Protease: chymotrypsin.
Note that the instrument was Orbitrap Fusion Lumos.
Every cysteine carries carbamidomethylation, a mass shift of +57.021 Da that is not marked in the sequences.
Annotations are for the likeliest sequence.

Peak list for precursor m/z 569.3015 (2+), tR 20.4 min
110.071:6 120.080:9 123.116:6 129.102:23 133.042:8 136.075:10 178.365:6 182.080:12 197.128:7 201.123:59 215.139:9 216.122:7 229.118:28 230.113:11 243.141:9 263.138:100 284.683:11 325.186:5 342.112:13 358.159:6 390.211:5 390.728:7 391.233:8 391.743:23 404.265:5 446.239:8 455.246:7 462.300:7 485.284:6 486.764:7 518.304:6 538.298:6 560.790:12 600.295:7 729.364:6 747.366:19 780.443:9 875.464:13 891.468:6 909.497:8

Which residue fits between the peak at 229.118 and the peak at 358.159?
The residue matching the gap of 129.041 is glutamate (E), residue mass 129.043.

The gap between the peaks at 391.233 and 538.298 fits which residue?
Peak-to-peak difference 147.065; matches phenylalanine (F), residue mass 147.068.

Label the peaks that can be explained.
ion	m/z
imm. F	120.080
a2	201.123
b2	229.118
y2	263.138
y5-NH3 2+	325.186
b3	358.159
int NKF	390.211
y6 2+	390.728
y3	391.233
int KFK	404.265
y7-H2O 2+	446.239
y7 2+	455.246
b8 2+	486.764
y4	538.298
p-NH3 2+	560.790
b5	600.295
b6-H2O	729.364
b6	747.366
y6	780.443
b7	875.464
y7-H2O	891.468
y7	909.497

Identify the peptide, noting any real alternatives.
DLENKFKPF
ID confidence: 99%

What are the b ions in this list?
b2, b3, b5, b6, b7 and b8.